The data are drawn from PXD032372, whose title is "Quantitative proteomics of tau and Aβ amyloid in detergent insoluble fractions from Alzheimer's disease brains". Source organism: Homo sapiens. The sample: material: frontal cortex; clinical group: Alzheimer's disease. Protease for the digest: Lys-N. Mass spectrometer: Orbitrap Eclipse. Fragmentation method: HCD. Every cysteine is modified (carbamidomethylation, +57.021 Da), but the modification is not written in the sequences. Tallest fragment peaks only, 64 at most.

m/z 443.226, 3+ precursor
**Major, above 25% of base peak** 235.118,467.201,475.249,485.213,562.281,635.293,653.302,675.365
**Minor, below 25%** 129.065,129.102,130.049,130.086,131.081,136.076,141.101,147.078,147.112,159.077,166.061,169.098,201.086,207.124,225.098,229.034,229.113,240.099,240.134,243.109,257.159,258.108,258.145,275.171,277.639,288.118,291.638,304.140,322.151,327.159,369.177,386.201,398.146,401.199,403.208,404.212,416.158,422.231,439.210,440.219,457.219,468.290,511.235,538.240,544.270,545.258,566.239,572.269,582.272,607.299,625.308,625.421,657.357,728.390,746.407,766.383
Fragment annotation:
147.112 y1+ +K
275.171 y2+ +Q
404.212 y3+ +E
475.249 y4+ +A
562.281 y5+ +S
675.365 y6+ +L
746.407 y7+ +A
422.231 y8++ +P
235.118 b2+ +PH
322.151 b3+ +S
485.213 b4+ +Y
243.109 b4++
291.638 b5++ +P
653.302 b6+ +A
327.159 b6++
766.383 b7+ +L
129.102 y1-H2O+
130.086 y1-NH3+
257.159 y2-H2O+
258.145 y2-NH3+
386.201 y3-H2O+
544.270 y5-H2O+
545.258 y5-NH3+
657.357 y6-H2O+
728.390 y7-H2O+
607.299 y11-NH3++
304.140 b3-H2O+
467.201 b4-H2O+
635.293 b6-H2O+
207.124 a2+
457.219 a4+
625.308 a6+
131.081 int(SA-CO)
141.101 int(PA-CO)
159.077 int(SA)
169.098 int(PA)
201.086 int(AE)
225.098 int(HS)
240.099 int(EQ-H2O)
258.108 int(EQ)
288.118 int(SAE)
401.199 int(LSAE)
136.076 imm. Y
Interpretation: PHSYPALSAEQK - very strong, 99%
Molecular formula: C59H90N16O19 | Bonds covered: 10 of 11 | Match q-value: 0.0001 | Stretches of unproven order: P1-H2